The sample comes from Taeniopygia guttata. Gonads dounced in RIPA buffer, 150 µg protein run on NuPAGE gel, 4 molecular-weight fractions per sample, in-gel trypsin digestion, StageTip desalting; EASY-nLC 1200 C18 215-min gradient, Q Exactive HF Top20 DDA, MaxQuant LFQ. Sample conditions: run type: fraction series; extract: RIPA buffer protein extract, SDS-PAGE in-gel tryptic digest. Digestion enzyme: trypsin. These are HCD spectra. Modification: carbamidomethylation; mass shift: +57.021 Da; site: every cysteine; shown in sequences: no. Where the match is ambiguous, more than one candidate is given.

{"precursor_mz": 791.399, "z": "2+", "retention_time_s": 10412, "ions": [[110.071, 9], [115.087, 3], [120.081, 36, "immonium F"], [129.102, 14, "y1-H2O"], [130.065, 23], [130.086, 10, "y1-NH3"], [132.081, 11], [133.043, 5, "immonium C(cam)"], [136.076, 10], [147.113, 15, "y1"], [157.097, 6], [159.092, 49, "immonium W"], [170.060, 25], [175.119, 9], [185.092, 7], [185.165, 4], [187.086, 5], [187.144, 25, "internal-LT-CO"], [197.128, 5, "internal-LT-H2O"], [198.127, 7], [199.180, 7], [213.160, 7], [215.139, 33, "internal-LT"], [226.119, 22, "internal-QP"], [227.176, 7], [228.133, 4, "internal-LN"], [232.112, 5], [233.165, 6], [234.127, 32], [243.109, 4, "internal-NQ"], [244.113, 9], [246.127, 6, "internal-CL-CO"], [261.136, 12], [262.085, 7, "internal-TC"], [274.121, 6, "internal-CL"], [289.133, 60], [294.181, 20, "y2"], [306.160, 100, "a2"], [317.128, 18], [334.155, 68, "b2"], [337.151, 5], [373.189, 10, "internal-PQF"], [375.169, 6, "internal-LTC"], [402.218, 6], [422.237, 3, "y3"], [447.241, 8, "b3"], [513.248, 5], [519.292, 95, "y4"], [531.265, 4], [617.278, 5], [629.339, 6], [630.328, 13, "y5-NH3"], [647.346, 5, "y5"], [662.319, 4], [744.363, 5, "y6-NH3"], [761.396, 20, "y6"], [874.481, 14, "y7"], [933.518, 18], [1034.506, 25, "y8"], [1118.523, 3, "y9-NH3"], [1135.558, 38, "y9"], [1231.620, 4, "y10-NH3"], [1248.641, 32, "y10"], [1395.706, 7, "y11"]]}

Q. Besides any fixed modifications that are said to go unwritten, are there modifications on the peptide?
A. No.

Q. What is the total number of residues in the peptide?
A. A total of 12 residues.

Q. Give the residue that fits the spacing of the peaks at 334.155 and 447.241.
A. The residue matching the gap of 113.086 is leucine or isoleucine (L/I), residue mass 113.084.

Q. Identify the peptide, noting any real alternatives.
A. WFLTCLNQPQFK 0.99

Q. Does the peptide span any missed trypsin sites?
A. Missed cleavages: none.

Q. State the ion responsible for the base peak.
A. That's a2 at m/z 306.160, in other words the first 2 residues (WF), charge 1+, minus CO.